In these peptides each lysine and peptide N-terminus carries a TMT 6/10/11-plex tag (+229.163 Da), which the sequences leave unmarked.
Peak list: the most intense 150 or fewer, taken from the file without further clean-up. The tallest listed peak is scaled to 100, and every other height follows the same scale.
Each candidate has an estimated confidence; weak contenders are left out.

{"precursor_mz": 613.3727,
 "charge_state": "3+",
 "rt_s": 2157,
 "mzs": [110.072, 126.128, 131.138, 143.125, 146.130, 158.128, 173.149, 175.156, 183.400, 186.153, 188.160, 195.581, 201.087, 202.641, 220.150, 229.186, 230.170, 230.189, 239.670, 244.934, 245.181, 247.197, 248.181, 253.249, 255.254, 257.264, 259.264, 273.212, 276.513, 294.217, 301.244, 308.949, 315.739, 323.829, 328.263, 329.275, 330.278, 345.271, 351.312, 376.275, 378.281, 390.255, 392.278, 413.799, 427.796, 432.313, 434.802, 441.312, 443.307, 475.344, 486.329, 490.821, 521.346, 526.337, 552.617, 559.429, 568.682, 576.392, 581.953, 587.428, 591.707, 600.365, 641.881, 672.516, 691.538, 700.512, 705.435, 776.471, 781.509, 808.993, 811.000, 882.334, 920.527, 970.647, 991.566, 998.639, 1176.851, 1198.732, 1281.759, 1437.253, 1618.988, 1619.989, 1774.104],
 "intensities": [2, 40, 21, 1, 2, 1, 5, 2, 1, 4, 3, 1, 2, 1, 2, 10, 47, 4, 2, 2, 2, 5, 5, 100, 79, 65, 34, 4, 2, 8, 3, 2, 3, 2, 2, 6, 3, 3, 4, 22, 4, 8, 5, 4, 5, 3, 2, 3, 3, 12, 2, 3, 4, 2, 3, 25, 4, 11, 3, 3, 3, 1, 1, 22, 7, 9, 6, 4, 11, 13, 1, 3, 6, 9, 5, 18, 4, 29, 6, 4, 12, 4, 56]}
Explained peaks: 126.128 = reporter, 131.138 = reporter, 230.170 = cleaved tag, 294.217 = b(1)^2, 376.275 = y(1), 475.344 = y(2), 559.429 = a(1), 576.392 = y(3), 587.428 = b(1), 672.516 = a(2), 700.512 = b(2), 705.435 = y(4), 776.471 = y(5), 920.527 = y(7), 991.566 = y(8), 998.639 = b(6)-64
Peptide call: KLM[Oxidation]AGSAETVK (very strong, 99%)
Mods: oxidation on M3; Chemical formula: C72[13C]12H147N16[15N]3O23S; Calculated monoisotopic mass: 1837.0952 Da; Explained intensity: 31%; Bond coverage: 9 of 10; Organism: Pisum sativum

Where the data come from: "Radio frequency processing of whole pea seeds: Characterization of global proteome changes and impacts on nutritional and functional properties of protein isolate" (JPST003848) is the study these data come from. Taxon: Lathyrus oleraceus subsp. oleraceus. Sample details: material: seed protein isolate. Proteins were cut into peptides with trypsin. Mass spectrometer: Q Exactive.